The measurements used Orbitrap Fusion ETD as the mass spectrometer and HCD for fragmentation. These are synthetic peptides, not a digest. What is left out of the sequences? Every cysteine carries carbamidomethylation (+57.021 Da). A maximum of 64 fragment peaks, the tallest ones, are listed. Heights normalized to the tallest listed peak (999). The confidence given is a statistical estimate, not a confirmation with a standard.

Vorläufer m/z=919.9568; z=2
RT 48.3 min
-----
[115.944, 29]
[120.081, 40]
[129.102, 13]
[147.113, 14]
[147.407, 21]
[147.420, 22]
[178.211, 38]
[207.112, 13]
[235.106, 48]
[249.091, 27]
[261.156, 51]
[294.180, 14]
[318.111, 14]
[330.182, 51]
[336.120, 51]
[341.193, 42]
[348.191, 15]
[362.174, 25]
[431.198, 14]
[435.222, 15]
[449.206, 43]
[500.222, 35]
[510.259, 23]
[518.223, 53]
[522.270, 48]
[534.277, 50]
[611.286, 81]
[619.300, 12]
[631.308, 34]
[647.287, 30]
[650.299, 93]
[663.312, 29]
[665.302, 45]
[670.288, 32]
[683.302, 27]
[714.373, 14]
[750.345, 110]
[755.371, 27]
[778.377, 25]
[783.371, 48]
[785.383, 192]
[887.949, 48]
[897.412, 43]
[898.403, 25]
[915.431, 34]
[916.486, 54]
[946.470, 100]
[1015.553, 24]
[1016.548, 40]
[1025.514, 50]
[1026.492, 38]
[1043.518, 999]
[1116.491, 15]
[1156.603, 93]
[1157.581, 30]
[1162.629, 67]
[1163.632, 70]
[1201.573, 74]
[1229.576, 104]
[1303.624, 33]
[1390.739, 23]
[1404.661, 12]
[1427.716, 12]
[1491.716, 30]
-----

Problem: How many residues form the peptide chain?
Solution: The peptide is 16 residues long.

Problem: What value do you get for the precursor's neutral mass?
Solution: The neutral mass is 1837.899 Da, from (m/z − 1.00728) × 2.

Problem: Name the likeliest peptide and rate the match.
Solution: FSISTM(+15.99)LPPVSECINK (prob. 0.99)

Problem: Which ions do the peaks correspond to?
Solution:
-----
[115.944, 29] [?]
[120.081, 40] [imm F]
[129.102, 13] [y1-H2O]
[147.113, 14] [y1]
[147.407, 21] [?]
[147.420, 22] [?]
[178.211, 38] [?]
[207.112, 13] [a2]
[235.106, 48] [b2]
[249.091, 27] [int TM(+15.99)]
[261.156, 51] [y2]
[294.180, 14] [int PPV]
[318.111, 14] [int STM(+15.99)-H2O]
[330.182, 51] [b3-H2O]
[336.120, 51] [int STM(+15.99)]
[341.193, 42] [?]
[348.191, 15] [b3]
[362.174, 25] [int TM(+15.99)L]
[431.198, 14] [?]
[435.222, 15] [b4]
[449.206, 43] [int ISTM(+15.99)]
[500.222, 35] [?]
[510.259, 23] [int PPVSE]
[518.223, 53] [?]
[522.270, 48] [y9++]
[534.277, 50] [y4]
[611.286, 81] [?]
[619.300, 12] [b6-CH4SO]
[631.308, 34] [?]
[647.287, 30] [?]
[650.299, 93] [?]
[663.312, 29] [y5]
[665.302, 45] [b6-H2O]
[670.288, 32] [int PPVSEC]
[683.302, 27] [b6]
[714.373, 14] [?]
[750.345, 110] [y6]
[755.371, 27] [?]
[778.377, 25] [b7-H2O]
[783.371, 48] [?]
[785.383, 192] [?]
[887.949, 48] [precursor-CH4SO++]
[897.412, 43] [?]
[898.403, 25] [?]
[915.431, 34] [?]
[916.486, 54] [?]
[946.470, 100] [y8]
[1015.553, 24] [?]
[1016.548, 40] [?]
[1025.514, 50] [y9-H2O]
[1026.492, 38] [y9-NH3]
[1043.518, 999] [y9]
[1116.491, 15] [?]
[1156.603, 93] [y10]
[1157.581, 30] [?]
[1162.629, 67] [?]
[1163.632, 70] [?]
[1201.573, 74] [?]
[1229.576, 104] [?]
[1303.624, 33] [y11]
[1390.739, 23] [?]
[1404.661, 12] [?]
[1427.716, 12] [y13-CH4SO]
[1491.716, 30] [y13]
-----

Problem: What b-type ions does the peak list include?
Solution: b2, b3, b4 and b6.

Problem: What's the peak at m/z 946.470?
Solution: The peak at m/z 946.470 is the ion y8, which here means the last 8 residues (PVSECINK), charge 1+.

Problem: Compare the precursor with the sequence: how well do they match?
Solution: Theoretical m/z = 919.9550, thus error = +2.0 ppm.

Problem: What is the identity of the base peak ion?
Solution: The signal at m/z 1043.518 corresponds to y9, namely the last 9 residues (PPVSECINK), charge 1+.